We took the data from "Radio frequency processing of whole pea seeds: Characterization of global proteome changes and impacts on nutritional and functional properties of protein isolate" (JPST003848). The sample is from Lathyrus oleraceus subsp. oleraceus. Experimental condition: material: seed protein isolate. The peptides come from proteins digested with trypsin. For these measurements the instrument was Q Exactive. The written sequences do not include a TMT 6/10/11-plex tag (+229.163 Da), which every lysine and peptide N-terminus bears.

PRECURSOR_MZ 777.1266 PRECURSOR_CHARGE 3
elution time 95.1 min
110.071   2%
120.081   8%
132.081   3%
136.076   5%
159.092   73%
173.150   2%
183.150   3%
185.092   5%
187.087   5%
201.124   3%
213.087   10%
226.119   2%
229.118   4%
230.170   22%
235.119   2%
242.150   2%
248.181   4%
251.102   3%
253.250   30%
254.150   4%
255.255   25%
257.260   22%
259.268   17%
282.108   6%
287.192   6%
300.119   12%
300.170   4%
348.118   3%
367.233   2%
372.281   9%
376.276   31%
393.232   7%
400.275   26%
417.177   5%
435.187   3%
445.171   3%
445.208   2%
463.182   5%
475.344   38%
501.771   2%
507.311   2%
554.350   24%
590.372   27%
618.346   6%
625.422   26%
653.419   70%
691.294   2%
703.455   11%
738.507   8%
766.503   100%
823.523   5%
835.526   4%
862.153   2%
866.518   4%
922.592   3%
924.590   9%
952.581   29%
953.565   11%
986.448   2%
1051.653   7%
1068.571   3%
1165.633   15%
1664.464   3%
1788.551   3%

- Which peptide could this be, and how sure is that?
  GLPGVLWVLPDSYIDVK
Posterior probability: 0.99
Other possibilities: none in contention

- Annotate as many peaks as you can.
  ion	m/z
y1	376.276
y2	475.344
y3	590.372
y4	703.455
y5	866.518
y7	1068.571
y8	1165.633
b1	287.192
b2	400.275
b4	554.350
b5	653.419
b6	766.503
b7	952.581
b8	1051.653
a2	372.281
a5	625.422
a6	738.507
a7	924.590
PD-CO internal	185.092
ID-CO internal	201.124
PD internal	213.087
ID internal	229.118
SY internal	251.102
PGV internal	254.150
PDS-H2O internal	282.108
PDS internal	300.119
LW internal	300.170
LPGV internal	367.233
PDSY internal	463.182
PDSYID internal	691.294
imm Y	136.076
imm W	159.092
whole tag	230.170

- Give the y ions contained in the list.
  y1, y2, y3, y4, y5, y7 and y8.